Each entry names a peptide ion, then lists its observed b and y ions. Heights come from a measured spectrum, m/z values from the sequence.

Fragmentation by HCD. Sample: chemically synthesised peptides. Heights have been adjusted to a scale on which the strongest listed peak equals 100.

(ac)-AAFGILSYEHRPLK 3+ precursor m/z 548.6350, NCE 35
147.113	8	y1
185.092	19	b2
260.197	2	y2
325.708	5	y5²⁺
332.160	12	b3
357.250	16	y3
389.182	11	b4
390.230	3	y6²⁺
471.761	12	y7²⁺
502.266	1	b5
513.351	14	y4
515.277	41	y8²⁺
571.819	61	y9²⁺
628.362	17	y10²⁺
650.410	36	y5
656.872	100	y11²⁺
702.382	1	b7
730.406	30	y12²⁺
765.925	14	y13²⁺
779.452	22	y6
942.516	22	y7
1029.548	46	y8
1142.632	19	y9
1312.737	3	y11

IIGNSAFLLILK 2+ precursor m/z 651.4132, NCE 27
147.113	4	y1
227.175	35	b2
260.197	7	y2
284.197	5	b3
373.281	5	y3
398.240	2	b4
409.281	2	y7²⁺
485.272	2	b5
486.365	4	y4
538.329	9	y10²⁺
594.871	6	y11²⁺
599.449	4	y5
703.377	2	b7
746.517	8	y6
816.461	5	b8
817.555	9	y7
904.587	11	y8
929.545	4	b9
1018.630	7	y9
1075.651	100	y10
1188.735	8	y11

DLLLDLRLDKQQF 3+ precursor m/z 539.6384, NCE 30
166.086	3	y1
229.118	48	b2
294.145	6	y2
342.202	13	b3
422.203	2	y3
524.301	31	y8²⁺
550.298	2	y4
581.814	24	y9²⁺
638.356	66	y10²⁺
694.898	100	y11²⁺
726.414	3	b12²⁺
839.499	4	b7
1162.621	2	y9

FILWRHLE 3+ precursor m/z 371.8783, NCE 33
148.060	15	y1
261.145	11	y2
370.696	8	y5²⁺
398.203	12	y3
427.238	27	y6²⁺
483.780	4	y7²⁺
554.305	28	y4
740.384	100	y5
853.468	37	y6